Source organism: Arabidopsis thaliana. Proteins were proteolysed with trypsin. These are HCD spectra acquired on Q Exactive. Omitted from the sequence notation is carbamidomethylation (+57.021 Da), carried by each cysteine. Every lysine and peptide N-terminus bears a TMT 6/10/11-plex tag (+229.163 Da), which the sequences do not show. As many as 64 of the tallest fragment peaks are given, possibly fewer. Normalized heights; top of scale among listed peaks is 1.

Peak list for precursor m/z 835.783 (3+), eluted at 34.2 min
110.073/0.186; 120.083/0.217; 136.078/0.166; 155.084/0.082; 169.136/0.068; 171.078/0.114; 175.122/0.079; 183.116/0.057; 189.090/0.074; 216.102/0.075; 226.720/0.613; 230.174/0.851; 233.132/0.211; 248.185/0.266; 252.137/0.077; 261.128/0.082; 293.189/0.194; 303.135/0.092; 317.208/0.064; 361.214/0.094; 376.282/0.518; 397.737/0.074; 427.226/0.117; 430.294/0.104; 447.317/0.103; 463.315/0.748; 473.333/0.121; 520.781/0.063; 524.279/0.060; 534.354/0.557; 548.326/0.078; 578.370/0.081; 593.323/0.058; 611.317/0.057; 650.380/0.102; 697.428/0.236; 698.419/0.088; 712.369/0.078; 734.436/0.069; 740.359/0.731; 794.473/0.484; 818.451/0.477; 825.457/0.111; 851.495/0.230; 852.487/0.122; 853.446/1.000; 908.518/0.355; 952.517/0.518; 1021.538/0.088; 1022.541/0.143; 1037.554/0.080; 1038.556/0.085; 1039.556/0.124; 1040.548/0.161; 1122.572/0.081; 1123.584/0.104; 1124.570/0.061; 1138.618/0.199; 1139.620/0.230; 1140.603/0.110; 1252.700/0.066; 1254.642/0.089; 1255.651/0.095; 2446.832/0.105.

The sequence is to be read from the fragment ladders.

The 3+ precursor at m/z 835.783 corresponds to a neutral mass of 2504.327 Da.

y ladder, read from the C-terminal end, beginning with water plus a proton (19.018):
y1 376.282: +357.264 = K(+229.16)
y2 463.315: +87.033 = S
y3 534.354: +71.039 = A
y5 794.473: +260.119 = a gap, perhaps L/I + M(+15.99), or P + Y
y6 851.495: +57.022 = G
y7 908.518: +57.023 = G
y8 1037.554: +129.036 = E
y9 1138.618: +101.064 = T
The last y ion falls 1366.72 short of MH+, which corresponds to unidentified residues

b ladder, starting at 1.007 for a proton, read from the N-terminus:
b1 361.214: +360.207 = M with the terminal +229.16
b2 524.279: +163.065 = Y
b3 611.317: +87.038 = S
b4 740.359: +129.042 = E
b5 853.446: +113.087 = L/I
b6 952.517: +99.071 = V
b7 1039.556: +87.039 = S
b8 1140.603: +101.047 = T
b9 1254.642: +114.039 = N

Joining the ladders at b 1254.642 and y 1138.618: 113.08 = L/I

Reading, N- to C-terminus: MYSELVSTNLTEGG[260.119 Da]ASK (unresolved stretches are given as masses). Read L as L or I.

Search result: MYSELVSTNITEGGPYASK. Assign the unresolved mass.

260.119 Da is PY, whose residues add up to 260.116.
The peptide's calculated mass is 2504.287 Da.

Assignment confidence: 99%
Annotation: 136.078 imm Y, 155.084 int. GP, 171.078 int. ST-H2O, 189.090 int. ST, 216.102 int. TN, 230.174 tag ion, 233.132 int. PY-CO, 261.128 int. PY, 303.135 int. STN, 361.214 b_1, 376.282 y_1, 397.737 y_5++, 463.315 y_2, 524.279 b_2, 534.354 y_3, 611.317 b_3, 712.369 a_4, 740.359 b_4, 794.473 y_5, 825.457 a_5, 851.495 y_6, 852.487 y_6 13C, 853.446 b_5, 908.518 y_7, 952.517 b_6, 1021.538 b_7-H2O, 1037.554 y_8, 1038.556 y_8 13C, 1039.556 b_7, 1040.548 b_7 13C, 1138.618 y_9, 1139.620 y_9 13C, 1140.603 b_8, 1254.642 b_9, 1255.651 b_9 13C